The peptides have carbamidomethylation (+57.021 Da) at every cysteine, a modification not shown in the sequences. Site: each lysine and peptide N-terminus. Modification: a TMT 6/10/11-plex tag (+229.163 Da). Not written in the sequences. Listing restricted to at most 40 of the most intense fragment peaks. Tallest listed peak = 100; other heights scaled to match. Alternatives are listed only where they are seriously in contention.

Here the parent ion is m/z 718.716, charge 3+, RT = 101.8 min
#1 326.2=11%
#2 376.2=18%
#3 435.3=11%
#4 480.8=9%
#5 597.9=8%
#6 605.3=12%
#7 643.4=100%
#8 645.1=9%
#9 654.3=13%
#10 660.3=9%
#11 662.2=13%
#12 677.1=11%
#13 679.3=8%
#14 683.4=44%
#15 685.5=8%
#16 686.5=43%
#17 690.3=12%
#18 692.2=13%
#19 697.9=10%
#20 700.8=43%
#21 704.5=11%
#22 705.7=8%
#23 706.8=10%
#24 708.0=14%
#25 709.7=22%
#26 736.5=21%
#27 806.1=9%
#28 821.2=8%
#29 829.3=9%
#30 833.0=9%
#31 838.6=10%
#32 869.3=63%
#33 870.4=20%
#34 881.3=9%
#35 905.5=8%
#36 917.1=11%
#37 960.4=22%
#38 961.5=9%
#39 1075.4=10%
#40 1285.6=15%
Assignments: 960.4 is y8, 480.8 is y8++, 1075.4 is y9, 1285.6 is y11, 643.4 is y11++, 736.5 is y12++, 683.4 is b5, 869.3 is b6, 597.9 is b9++, 917.1 is b15++, 870.4 is b6 isotope, 961.5 is y8 isotope
Leading candidate: GPADIWPLDPLNGAWFR [0.90]
Modifications: only the fixed ones | Share of listed intensity explained: 47% | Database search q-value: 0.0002 | Source protein: N-acylethanolamine-hydrolyzing acid amidase (NAAA, A0A0B8RZC6) | Location: 266-282 | Organism: Sus scrofa | Order not fixed by the main ion series: G1-I5, P7-L8, P10-W15, F16-R17

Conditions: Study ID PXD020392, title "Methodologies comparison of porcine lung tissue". Sample organism: Sus scrofa domesticus. Sample conditions: material: lung tissue; tmt mix: control and hydrogen sulfide inhalation lung samples; fraction: fraction 4. The proteins underwent trypsin digestion. Fragmentation was carried out by CID, with Orbitrap Fusion Lumos as the instrument. MS2 resolution: low (0.5 m/z tolerance).